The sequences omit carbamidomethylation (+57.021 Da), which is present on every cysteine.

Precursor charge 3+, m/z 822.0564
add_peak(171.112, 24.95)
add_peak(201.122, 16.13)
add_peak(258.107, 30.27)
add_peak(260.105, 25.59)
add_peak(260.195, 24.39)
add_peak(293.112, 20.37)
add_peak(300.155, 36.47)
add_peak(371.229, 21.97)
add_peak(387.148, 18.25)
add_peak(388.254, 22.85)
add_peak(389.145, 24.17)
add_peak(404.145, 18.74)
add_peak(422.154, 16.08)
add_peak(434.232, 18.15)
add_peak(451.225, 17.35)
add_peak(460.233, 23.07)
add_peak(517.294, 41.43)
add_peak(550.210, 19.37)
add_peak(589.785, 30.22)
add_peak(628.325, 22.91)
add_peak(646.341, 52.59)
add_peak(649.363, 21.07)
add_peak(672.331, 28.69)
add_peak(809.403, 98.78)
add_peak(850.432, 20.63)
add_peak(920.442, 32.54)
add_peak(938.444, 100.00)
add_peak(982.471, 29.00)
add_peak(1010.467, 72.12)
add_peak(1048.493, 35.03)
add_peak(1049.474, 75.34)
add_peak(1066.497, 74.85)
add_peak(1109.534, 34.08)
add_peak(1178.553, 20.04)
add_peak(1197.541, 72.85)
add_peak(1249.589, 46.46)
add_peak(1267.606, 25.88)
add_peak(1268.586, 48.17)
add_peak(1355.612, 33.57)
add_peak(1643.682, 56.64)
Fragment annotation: b2 171.112, internal-QE 258.107, internal-CV 260.105, y2 260.195, internal-EY 293.112, b3 300.155, y3-NH3 371.229, internal-EEQ 387.148, y3 388.254, internal-MQE 389.145, internal-EYE-H2O 404.145, internal-EYE 422.154, y4 517.294, internal-QEYE 550.210, b11-H2O 2+ 589.785, y5-H2O 628.325, y5 646.341, b6 649.363, y6 809.403, b8 850.432, y7-H2O 920.442, y7 938.444, a9 982.471, b9 1010.467, y8-H2O 1048.493, y8-NH3 1049.474, y8 1066.497, b10 1109.534, b11-H2O 1178.553, y9 1197.541, b12-H2O 1249.589, b12 1267.606, y10 1268.586, y11 1355.612
Proposed peptide: LGELVHNSCVSAMQEYEEQLK
Assignment confidence: 0.99
Modified residues: only the fixed ones; Elemental formula: C104H166N28O37S2; Calculated mass: 2463.1410 Da; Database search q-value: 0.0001; Species: Rattus norvegicus

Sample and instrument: Organism of origin: Rattus norvegicus. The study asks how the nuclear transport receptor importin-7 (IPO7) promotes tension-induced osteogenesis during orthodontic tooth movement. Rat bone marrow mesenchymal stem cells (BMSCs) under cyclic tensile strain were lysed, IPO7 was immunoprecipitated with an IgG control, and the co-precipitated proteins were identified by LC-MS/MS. Conditions of this sample: material: bone marrow mesenchymal stem cells (lysate); pull-down: IgG control; extract: immunoprecipitate. Cleavage enzyme: trypsin. The instrument in this experiment was Q Exactive. Fragments with a clear isotope pattern were recalculated as singly charged ions.